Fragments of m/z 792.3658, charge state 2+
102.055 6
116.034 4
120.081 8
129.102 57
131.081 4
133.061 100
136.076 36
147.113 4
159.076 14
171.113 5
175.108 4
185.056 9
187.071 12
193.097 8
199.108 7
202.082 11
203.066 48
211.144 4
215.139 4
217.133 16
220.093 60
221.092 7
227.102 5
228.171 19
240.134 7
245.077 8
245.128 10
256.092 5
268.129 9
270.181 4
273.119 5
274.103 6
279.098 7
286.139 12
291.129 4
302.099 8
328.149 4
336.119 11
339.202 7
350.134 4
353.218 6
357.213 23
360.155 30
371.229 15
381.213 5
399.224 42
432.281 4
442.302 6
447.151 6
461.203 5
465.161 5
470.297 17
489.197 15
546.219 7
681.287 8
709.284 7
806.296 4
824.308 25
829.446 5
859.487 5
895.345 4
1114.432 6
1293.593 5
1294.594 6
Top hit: VKELPFDEGYDASN 99%
Modifications: none; Chemical formula: C70H102N16O26; Mass error: +1.2 ppm; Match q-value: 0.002; Observed mass: 1582.717 Da; Termini: one end was not made by the enzyme; Order not shown by the fragments: V1-K2, P5-D7, E8-D11
Marked peaks:
133.061,y1
220.093,y2
291.129,y3
1114.432,y10
228.171,b2
357.213,b3
470.297,b4
829.446,b7
1293.593,b11
116.034,y1-NH3
202.082,y2-H2O
203.066,y2-NH3
273.119,y3-H2O
274.103,y3-NH3
211.144,b2-NH3
339.202,b3-H2O
442.302,a4
131.081,AS-CO internal
159.076,AS internal
187.071,EG internal
193.097,GY-CO internal
217.133,PF-CO internal
221.092,GY internal
245.077,DE internal
245.128,PF internal
279.098,YD internal
302.099,DEG internal
336.119,GYD internal
350.134,EGY internal
353.218,KEL-H2O internal
360.155,PFD internal
371.229,KEL internal
465.161,DEGY internal
489.197,PFDE internal
546.219,PFDEG internal
709.284,PFDEGY internal
102.055,Imm-E
120.081,Imm-F
136.076,Imm-Y
1294.594,b11 isotope

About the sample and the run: Taxonomy: Synechococcus elongatus PCC 7942 = FACHB-805. Conditions of this sample: strain: PCC 7942; material: isolated thylakoid membranes; genotype: wild type; medium: BG11; treatment: growth light (40 µmol photons m-2 s-1); time: 14 days. The digestion used trypsin. Instrument used: Q Exactive.